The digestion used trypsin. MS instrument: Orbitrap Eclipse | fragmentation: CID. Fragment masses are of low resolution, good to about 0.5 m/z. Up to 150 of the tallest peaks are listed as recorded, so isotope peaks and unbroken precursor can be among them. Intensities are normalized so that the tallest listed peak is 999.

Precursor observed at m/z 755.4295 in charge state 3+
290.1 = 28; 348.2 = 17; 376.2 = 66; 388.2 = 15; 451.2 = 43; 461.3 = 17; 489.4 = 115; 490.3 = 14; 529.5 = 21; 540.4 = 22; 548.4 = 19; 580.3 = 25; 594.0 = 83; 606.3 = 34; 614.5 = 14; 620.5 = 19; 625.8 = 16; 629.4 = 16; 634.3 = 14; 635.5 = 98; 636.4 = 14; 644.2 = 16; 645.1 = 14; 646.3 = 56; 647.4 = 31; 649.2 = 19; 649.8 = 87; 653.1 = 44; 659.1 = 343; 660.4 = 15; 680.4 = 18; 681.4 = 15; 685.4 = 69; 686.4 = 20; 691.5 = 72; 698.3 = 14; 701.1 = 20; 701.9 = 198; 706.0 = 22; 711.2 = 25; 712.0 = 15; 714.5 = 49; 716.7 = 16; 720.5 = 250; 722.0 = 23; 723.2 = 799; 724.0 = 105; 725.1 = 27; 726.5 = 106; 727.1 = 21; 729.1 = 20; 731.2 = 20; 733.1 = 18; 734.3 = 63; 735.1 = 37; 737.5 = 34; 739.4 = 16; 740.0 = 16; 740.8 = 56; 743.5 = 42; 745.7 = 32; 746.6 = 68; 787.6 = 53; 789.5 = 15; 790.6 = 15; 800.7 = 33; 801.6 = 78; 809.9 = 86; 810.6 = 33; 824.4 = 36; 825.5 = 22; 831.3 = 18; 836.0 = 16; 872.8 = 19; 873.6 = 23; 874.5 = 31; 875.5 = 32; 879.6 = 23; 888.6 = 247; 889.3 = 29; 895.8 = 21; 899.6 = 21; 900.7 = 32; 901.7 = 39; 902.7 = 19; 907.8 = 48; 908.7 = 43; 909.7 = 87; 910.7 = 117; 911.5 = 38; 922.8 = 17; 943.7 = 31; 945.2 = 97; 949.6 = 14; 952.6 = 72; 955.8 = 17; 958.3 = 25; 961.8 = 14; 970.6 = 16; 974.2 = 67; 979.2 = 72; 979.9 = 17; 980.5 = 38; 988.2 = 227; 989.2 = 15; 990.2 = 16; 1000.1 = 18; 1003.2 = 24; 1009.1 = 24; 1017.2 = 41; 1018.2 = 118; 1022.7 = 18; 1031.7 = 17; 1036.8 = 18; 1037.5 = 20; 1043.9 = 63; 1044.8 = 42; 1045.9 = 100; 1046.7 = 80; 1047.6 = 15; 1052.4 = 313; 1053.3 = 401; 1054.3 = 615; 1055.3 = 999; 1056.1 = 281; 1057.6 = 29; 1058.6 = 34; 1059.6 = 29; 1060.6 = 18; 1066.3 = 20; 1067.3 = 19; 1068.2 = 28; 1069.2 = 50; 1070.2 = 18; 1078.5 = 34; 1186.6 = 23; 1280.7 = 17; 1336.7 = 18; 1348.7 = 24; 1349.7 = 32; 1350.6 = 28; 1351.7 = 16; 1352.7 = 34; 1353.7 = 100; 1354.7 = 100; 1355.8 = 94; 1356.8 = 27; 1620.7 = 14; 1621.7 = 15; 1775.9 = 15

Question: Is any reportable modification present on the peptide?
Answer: Yes, record a TMTpro tag on the N-terminus and a TMTpro tag on K9.

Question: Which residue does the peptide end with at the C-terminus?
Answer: Serine (S)

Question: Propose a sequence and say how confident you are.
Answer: (+304.21)-AIPVSREEK(+304.21)PTSAPSS (secure, 99%)

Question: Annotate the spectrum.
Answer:
* 290.1 = y3
* 646.3 = y7
* 1078.5 = y8
* 888.6 = y14++
* 945.2 = y15++
* 376.2 = b1
* 489.4 = b2
* 685.4 = b4
* 1057.6 = b7
* 1186.6 = b8
* 594.0 = b8++
* 809.9 = b9++
* 952.6 = b12++
* 635.5 = b12+++
* 988.2 = b13++
* 659.1 = b13+++
* 720.5 = b15+++
* 910.7 = b6-H2O
* 490.3 = b2 isotope
* 647.4 = y7 isotope
* 686.4 = b4 isotope

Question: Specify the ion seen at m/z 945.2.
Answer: The annotation at m/z 945.2 is y15++, which stands for the last 15 residues (IPVSREEKPTSAPSS), charge 2+.

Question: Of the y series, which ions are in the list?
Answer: y3, y7, y8, y14 and y15.

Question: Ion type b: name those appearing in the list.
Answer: b1, b2, b4, b7, b8, b9, b12, b13 and b15.